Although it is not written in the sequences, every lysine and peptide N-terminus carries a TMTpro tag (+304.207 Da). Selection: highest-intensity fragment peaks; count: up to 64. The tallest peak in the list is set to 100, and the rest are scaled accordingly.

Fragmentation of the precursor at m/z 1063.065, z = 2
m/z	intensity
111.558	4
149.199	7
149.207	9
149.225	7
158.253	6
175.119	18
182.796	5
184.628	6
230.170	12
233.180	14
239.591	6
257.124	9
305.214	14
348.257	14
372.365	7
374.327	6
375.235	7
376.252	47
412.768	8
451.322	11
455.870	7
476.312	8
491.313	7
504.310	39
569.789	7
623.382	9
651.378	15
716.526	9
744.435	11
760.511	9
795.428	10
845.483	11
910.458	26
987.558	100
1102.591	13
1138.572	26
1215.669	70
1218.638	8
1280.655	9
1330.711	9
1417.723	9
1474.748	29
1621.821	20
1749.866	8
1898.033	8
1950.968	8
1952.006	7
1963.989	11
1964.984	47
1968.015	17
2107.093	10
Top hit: AQFGSDLDAATQQLLSR
Assignment confidence: confident, 99%
Other possibilities: nothing close
Modifications: only the fixed ones | Elemental formula: C85[13C]7H150N24[15N]2O31 | Explained intensity: 66% | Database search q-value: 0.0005 | Protein match: ATP synthase F(1) complex subunit alpha, mitochondrial (Atp5f1a, Q03265) | Organism: Mus musculus | Precursor neutral mass: 2124.115 Da | Cleavage: one end was not made by the enzyme
Annotation: 175.119 y1, 257.124 internal-QQ, 305.214 whole tag, 348.257 a1, 375.235 y3, 376.252 b1, 476.312 a2, 504.310 b2, 623.382 a3, 651.378 b3, 744.435 y6, 795.428 b5, 845.483 y7, 910.458 b6, 987.558 y9, 1102.591 y10, 1138.572 b8, 1215.669 y11, 1280.655 b10, 1417.723 y13, 1474.748 y14, 1621.821 y15, 1749.866 y16

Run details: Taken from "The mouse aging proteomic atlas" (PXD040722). The sample material stems from Mus musculus. Cleavage enzyme: trypsin. Measured on Orbitrap Fusion Lumos.